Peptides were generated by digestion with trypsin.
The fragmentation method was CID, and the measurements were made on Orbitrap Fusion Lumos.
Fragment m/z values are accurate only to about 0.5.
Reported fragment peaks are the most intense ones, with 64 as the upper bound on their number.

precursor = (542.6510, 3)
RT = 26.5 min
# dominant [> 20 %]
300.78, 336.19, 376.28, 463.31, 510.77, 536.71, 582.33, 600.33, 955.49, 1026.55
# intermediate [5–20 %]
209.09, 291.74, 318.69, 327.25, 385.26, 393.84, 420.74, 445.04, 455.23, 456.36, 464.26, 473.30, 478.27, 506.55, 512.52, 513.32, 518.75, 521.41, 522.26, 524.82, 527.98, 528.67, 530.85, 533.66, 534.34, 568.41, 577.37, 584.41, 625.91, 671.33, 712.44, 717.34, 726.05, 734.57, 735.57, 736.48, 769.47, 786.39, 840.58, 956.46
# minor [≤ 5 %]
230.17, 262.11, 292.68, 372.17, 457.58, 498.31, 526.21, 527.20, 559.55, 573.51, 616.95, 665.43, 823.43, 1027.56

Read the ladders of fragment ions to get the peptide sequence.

The precursor ion at m/z 542.6510 carries charge 3+, so its neutral mass is 1624.931 Da.

y series, read from the C-terminus, starting from water plus a proton (19.018):
y1 376.28: +357.26 = K(+229.16)
y2 463.31: +87.03 = S
y3 600.33: +137.02 = H
y4 671.33: +71.00 = A
y5 786.39: +115.06 = D
Final y -> MH+: 839.55 = a gap of unknown composition

b ions: N-terminus first, starting mass one proton (1.007):
b2 456.36: +455.35 = a gap that may be E + P, or L/I + L/I, after taking off the terminal +229.16 (this step gives no order)
b3 584.41: +128.05 = Q
b4 712.44: +128.03 = Q
b5 769.47: +57.03 = G
b6 840.58: +71.11 = A
b7 955.49: +114.91 = D
b8 1026.55: +71.06 = A
The gap from the last b ion to the whole peptide (MH+, less water) is 581.38, which corresponds to a gap of unknown composition

Combined: [455.35 Da]QQGADAHSK[TMT6plex]. These steps give only the mass of each gap.

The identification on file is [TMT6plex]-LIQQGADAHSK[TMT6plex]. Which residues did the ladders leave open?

[TMT6plex]-LI accounts for the 455.35 gap (calc. 455.331).
Total: 1624.930 Da calculated, 1624.931 Da from the precursor.

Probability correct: 0.99
Interpreted peaks: 300.78 is y3²⁺ | 336.19 is y4²⁺ | 376.28 is y1 | 393.84 is y5²⁺ | 456.36 is b2 | 463.31 is y2 | 464.26 is y2 M+1 | 478.27 is b7²⁺ | 522.26 is y8²⁺ | 536.71 is precursor-H2O³⁺ | 582.33 is b9²⁺ | 584.41 is b3 | 600.33 is y3 | 625.91 is b10²⁺ | 671.33 is y4 | 712.44 is b4 | 769.47 is b5 | 786.39 is y5 | 840.58 is b6 | 955.49 is b7 | 956.46 is b7 M+1 | 1026.55 is b8 | 1027.56 is b8 M+1